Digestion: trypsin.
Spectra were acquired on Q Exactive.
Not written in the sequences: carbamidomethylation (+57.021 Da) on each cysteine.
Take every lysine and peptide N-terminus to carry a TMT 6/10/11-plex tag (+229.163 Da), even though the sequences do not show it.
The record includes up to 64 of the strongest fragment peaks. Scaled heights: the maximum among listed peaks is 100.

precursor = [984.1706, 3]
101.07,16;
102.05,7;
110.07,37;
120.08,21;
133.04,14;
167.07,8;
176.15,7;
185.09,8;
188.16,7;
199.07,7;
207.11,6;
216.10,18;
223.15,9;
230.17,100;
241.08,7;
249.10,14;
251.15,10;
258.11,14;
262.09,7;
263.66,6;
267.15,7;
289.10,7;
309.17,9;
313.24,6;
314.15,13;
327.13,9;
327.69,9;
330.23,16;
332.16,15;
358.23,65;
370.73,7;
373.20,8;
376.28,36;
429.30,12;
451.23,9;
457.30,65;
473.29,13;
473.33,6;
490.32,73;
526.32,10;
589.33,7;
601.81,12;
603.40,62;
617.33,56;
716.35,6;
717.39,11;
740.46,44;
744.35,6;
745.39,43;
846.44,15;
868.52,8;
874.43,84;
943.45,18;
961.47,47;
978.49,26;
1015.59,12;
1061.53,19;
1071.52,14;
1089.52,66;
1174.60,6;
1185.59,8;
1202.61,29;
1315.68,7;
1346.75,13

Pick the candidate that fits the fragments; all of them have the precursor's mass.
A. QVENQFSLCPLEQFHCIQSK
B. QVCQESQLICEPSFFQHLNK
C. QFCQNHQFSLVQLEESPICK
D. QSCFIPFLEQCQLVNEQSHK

Option B. Per candidate, the matched b and y ions number 3 for A, 17 for B, 2 for C and 2 for D.

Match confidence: 99%
What each peak is: 230.17 (intact tag), 874.43 (b5), 490.32 (y2), 1089.52 (b7), 457.30 (b2), 358.23 (b1), 603.40 (y3), 617.33 (b3), 961.47 (b6), 740.46 (y4), 745.39 (b4), 110.07 (immonium H), 376.28 (y1), 1202.61 (b8), 978.49 (precursor-NH3³⁺), 120.08 (immonium F), 1061.53 (a7), 943.45 (b6-H2O), 216.10 (internal SQ), 330.23 (a1), 101.07 (immonium Q), 846.44 (a5), 332.16 (internal PSF), 258.11 (internal QE), 1071.52 (b7-H2O), 473.29 (y2-NH3), 314.15 (internal PSF-H2O), 1346.75 (y9), 1015.59 (y6), 429.30 (a2), 717.39 (a4), 251.15 (internal HL), 223.15 (internal HL-CO), 868.52 (y5), 185.09 (internal PS), 1185.59 (b8-NH3), 589.33 (a3), 289.10 (internal CQ), 1315.68 (b9), 370.73 (y4²⁺), 744.35 (internal PSFFQH), 1174.60 (a8)